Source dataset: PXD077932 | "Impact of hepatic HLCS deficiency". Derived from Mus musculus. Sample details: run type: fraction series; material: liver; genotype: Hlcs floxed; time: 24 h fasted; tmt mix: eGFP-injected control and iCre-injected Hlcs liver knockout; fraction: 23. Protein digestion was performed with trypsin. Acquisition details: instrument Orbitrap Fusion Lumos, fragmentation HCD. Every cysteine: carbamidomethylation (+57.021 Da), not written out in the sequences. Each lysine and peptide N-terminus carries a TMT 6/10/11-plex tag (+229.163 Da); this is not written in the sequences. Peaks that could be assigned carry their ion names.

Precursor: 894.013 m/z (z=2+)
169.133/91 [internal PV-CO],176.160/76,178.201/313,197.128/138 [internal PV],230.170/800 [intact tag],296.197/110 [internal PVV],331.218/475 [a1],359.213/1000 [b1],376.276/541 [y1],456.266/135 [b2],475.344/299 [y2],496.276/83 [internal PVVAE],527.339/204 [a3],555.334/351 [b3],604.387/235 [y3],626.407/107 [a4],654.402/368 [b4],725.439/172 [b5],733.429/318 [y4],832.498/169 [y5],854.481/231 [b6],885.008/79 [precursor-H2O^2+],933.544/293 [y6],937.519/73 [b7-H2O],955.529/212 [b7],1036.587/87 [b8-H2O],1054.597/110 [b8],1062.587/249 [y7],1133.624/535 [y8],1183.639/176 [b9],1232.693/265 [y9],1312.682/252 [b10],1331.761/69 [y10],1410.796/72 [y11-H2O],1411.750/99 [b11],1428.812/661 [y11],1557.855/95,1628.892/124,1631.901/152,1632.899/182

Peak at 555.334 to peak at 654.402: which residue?
The gap equals 99.068 and corresponds to valine (V), which has a residue mass of 99.068.

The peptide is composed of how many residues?
12 residues in total.

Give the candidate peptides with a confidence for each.
EPVVAETVEEVK
Certainty: near certain

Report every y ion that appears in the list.
y1, y2, y3, y4, y5, y6, y7, y8, y9, y10 and y11.

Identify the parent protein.
Large ribosomal subunit protein mL50 (Mrpl50, Q8VDT9), residues 35 to 46.

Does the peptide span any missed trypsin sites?
Zero.